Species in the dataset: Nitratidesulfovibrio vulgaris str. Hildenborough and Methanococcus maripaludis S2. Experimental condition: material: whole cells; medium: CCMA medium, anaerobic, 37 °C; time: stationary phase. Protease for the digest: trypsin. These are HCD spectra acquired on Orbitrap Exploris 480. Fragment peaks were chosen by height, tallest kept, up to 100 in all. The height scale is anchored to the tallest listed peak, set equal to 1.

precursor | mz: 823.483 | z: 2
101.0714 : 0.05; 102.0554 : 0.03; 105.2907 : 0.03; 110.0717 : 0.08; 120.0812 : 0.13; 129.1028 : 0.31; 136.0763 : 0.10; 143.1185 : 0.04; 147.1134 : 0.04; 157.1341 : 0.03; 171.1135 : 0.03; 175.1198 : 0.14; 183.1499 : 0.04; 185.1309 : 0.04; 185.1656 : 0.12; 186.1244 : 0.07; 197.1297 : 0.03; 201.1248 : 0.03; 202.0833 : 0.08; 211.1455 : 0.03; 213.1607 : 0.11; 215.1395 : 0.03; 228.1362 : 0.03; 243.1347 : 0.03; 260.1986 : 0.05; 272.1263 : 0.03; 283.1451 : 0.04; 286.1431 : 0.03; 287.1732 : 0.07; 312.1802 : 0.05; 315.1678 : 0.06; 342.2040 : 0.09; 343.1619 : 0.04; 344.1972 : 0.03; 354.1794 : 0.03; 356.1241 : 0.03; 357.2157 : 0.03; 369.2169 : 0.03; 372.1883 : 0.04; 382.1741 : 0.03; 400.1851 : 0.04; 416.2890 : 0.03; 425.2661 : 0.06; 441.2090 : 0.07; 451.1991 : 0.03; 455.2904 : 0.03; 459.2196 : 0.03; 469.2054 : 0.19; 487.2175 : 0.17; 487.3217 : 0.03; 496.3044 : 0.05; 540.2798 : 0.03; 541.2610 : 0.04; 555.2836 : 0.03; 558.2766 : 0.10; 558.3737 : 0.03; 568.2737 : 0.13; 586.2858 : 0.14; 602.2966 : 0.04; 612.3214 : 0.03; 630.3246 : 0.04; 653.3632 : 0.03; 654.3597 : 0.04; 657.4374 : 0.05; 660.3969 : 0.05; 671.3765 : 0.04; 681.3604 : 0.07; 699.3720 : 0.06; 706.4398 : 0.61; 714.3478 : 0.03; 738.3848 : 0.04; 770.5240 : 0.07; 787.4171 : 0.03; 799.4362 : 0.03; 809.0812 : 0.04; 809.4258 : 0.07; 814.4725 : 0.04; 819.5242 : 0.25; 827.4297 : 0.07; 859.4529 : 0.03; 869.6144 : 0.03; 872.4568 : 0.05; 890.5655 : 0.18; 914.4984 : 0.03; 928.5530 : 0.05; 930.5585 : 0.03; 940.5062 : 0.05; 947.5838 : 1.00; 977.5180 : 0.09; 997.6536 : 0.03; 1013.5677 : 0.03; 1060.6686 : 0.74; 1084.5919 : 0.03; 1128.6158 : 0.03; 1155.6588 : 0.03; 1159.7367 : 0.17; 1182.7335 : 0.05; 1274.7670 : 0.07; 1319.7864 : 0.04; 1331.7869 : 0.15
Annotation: 175.1198 (y1), 312.1802 (y2), 425.2661 (y3), 496.3044 (y4), 706.4398 (y6), 819.5242 (y7), 890.5655 (y8), 947.5838 (y9), 1060.6686 (y10), 1159.7367 (y11), 1274.7670 (y12), 1331.7869 (y13), 202.0833 (b3), 315.1678 (b4), 372.1883 (b5), 487.2175 (b6), 586.2858 (b7), 699.3720 (b8), 827.4297 (b10), 940.5062 (b11), 930.5585 (y9-NH3), 354.1794 (b5-H2O), 469.2054 (b6-H2O), 568.2737 (b7-H2O), 681.3604 (b8-H2O), 738.3848 (b9-H2O), 809.4258 (b10-H2O), 287.1732 (a4), 344.1972 (a5), 459.2196 (a6), 671.3765 (a8), 799.4362 (a10), 814.4725 (precursor-H2O^2), 143.1185 (GL-CO internal), 157.1341 (AL-CO internal), 171.1135 (GL internal), 183.1499 (LP-CO internal), 185.1309 (AL internal), 185.1656 (VL-CO internal), 211.1455 (LP internal), 213.1607 (VL internal), 228.1362 (GGL internal), 272.1263 (GDV internal), 286.1431 (LGD internal), 343.1619 (GLGD internal), 110.0717 (imm H)
Possible peptides: {"SGGLGDVLGALPLALHR": "almost certain, 99%"}
Mods: none
Formula: C73H124N22O21
Share of listed intensity explained: 68%
Cleavages seen: 13 of 16
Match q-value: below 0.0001
Residues the ladder does not order: S1-G3, P12-L13